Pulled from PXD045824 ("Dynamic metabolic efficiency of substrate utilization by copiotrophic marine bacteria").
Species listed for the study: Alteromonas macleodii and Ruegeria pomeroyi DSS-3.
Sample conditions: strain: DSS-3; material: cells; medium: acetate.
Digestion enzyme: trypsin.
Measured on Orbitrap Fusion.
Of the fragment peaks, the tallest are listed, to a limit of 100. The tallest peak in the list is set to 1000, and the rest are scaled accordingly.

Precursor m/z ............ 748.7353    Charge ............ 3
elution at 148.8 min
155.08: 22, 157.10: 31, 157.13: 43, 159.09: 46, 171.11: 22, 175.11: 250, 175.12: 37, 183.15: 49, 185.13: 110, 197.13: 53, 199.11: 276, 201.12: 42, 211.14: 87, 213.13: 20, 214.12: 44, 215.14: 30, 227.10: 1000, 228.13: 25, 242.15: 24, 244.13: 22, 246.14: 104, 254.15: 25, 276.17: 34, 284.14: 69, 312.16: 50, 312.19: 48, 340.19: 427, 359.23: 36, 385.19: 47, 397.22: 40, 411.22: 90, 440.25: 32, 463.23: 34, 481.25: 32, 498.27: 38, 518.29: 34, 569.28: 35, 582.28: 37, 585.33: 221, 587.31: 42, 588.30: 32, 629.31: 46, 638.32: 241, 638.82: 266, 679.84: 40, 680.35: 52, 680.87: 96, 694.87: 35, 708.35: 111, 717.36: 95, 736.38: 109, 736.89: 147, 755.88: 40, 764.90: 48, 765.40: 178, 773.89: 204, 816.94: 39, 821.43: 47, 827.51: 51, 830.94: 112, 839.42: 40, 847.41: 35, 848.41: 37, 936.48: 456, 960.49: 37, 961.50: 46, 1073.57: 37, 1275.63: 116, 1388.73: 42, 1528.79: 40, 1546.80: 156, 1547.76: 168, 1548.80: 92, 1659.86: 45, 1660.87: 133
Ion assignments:
* 157.10 = y2-H2O
* 159.09 = immonium W
* 175.11 = y2
* 183.15 = a2
* 211.14 = b2
* 228.13 = y3-H2O
* 242.15 = int LAG
* 246.14 = y3
* 340.19 = int IPE
* 359.23 = y4
* 385.19 = int PWT
* 397.22 = b3
* 411.22 = int PELA
* 463.23 = int PDHI
* 498.27 = b4
* 585.33 = y6
* 629.31 = b11-H2O 2+
* 638.32 = b11 2+
* 638.82 = b11 2+ M+1
* 694.87 = b12 2+
* 736.38 = b13-H2O 2+
* 736.89 = b13-H2O 2+ M+1
* 764.90 = b14-H2O 2+
* 773.89 = b14 2+
* 821.43 = b15-H2O 2+
* 847.41 = b7
* 848.41 = b7 M+1
* 960.49 = b8
* 1073.57 = b9
* 1275.63 = b11
* 1388.73 = b12
* 1528.79 = b14-H2O
* 1546.80 = b14
* 1659.86 = b15
Putative IDs:
1. LPWTPDHILSDLTGIPELAGV - very high
Molecular formula: C104H162N24O31
Calculated monoisotopic mass: 2243.1838 Da
Cleavages seen: 13 of 20
Taxon: Ruegeria pomeroyi
Neutral mass: 2243.184 Da
Stretches of unproven order: L1-P2, P5-H7, S10-D11, T13-G14, P16-E17, G20-V21